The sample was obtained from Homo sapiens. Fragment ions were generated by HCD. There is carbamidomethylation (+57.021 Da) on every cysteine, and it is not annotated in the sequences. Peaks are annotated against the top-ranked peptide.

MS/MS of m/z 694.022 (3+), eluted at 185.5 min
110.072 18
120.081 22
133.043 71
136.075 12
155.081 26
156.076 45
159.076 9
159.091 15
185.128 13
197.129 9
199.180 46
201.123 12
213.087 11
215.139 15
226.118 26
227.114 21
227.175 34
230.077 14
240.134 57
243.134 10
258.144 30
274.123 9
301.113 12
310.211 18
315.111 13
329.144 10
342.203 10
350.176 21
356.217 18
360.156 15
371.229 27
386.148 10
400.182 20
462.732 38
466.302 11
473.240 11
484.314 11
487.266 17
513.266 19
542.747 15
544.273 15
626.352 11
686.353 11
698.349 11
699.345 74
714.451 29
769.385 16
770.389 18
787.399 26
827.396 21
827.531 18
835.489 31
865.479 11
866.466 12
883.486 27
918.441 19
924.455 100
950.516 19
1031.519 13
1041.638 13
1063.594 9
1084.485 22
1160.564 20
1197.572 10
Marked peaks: 156.08 y(1)+ +H | 227.11 y(2)+ +A | 487.27 y(4)+ +FL | 699.35 y(6)+ +PD | 350.18 y(6)++ | 770.39 y(7)+ +A | 827.40 y(8)+ +G | 924.46 y(9)+ +P | 462.73 y(9)++ | 1084.49 y(10)+ +C | 542.75 y(10)++ | 1197.57 y(11)+ +I | 159.08 b(2)+ +GT | 258.14 b(3)+ +V | 371.23 b(4)+ +L | 484.31 b(5)+ +L | 883.49 b(9)+ | 240.13 b(3)-H2O+ | 466.30 b(5)-H2O+ | 865.48 b(9)-H2O+ | 866.47 b(9)-NH3+ | 155.08 internal PG | 185.13 internal LA | 199.18 internal LL-CO | 201.12 internal TV | 213.09 internal PD | 226.12 internal PGA | 227.18 internal LL | 230.08 internal DN | 274.12 internal IC | 301.11 internal ADN | 315.11 internal CPG | 329.14 internal DNV | 360.16 internal PDF | 386.15 internal CPGA | 400.18 internal ADNV | 473.24 internal PDFL | 544.27 internal PDFLA | 110.07 imm(H) | 120.08 imm(F) | 133.04 imm(C(cam))
Assignment: GTVLLADNVICPGAPDFLAH (confidence 99%)
Elemental formula: C93H146N24O28S; Calculated mass: 2079.0459 Da; Share of listed intensity explained: 73%; Species: Homo sapiens; Precursor neutral mass: 2079.044 Da; Order taken from the database: G1-T2, A6-V9, P15-D16, F17-L18